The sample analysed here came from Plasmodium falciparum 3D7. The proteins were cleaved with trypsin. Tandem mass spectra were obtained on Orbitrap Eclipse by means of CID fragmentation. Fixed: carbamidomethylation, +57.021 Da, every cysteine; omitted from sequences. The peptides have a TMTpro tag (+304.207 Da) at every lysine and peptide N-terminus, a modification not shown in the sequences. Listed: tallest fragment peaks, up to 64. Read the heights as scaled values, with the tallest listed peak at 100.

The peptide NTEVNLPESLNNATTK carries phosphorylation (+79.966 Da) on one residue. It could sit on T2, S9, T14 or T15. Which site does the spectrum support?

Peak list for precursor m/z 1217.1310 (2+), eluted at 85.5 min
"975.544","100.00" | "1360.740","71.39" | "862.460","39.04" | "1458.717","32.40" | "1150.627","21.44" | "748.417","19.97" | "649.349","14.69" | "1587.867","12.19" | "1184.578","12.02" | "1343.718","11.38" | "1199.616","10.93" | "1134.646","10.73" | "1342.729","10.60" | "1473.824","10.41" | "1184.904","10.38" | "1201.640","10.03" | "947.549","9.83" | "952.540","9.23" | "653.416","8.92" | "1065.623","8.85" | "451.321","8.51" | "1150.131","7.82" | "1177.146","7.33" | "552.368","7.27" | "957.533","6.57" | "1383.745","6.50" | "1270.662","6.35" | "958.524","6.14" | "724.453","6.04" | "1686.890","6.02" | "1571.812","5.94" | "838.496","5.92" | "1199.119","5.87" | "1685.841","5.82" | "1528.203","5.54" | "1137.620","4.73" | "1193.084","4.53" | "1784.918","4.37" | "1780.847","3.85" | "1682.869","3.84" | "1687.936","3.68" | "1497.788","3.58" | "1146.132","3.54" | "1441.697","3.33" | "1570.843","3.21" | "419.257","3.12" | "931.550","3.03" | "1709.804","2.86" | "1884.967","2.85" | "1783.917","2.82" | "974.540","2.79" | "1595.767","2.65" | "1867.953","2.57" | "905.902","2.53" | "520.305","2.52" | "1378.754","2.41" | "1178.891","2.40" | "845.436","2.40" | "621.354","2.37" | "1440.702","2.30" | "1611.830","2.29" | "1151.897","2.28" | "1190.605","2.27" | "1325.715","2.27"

S9 is the modified position, so the peptide reads NTEVNLPES(+79.97)LNNATTK. For y3 at 653.416, y6 at 952.540 and y7 at 1065.623, S9 gives a match and placement on T14 gives none. A modification at S9 accounts for y3 at 653.416, y6 at 952.540 and y7 at 1065.623, whereas one at T15 does not. For b5 at 862.460, b6 at 975.544 and y10 at 1458.717, S9 gives a match and placement on T2 gives none.

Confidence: 0.99
Explained peaks:
* 419.257 = b1
* 451.321 = y1
* 520.305 = b2
* 552.368 = y2
* 621.354 = a3
* 649.349 = b3
* 653.416 = y3
* 724.453 = y4
* 748.417 = b4
* 838.496 = y5
* 845.436 = b5-17
* 862.460 = b5
* 947.549 = a6
* 952.540 = y6
* 957.533 = b6-18
* 958.524 = b6-17
* 975.544 = b6
* 1065.623 = y7
* 1134.646 = y8-98
* 1201.640 = b8
* 1270.662 = b9-98
* 1360.740 = y10-98
* 1383.745 = b10-98
* 1440.702 = y10-18
* 1441.697 = y10-17
* 1458.717 = y10
* 1473.824 = y11-98
* 1497.788 = b11-98
* 1571.812 = y11
* 1587.867 = y12-98
* 1595.767 = b11
* 1611.830 = b12-98
* 1682.869 = b13-98
* 1685.841 = y12
* 1709.804 = b12
* 1780.847 = b13
* 1783.917 = b14-98
* 1784.918 = y13
* 1884.967 = b15-98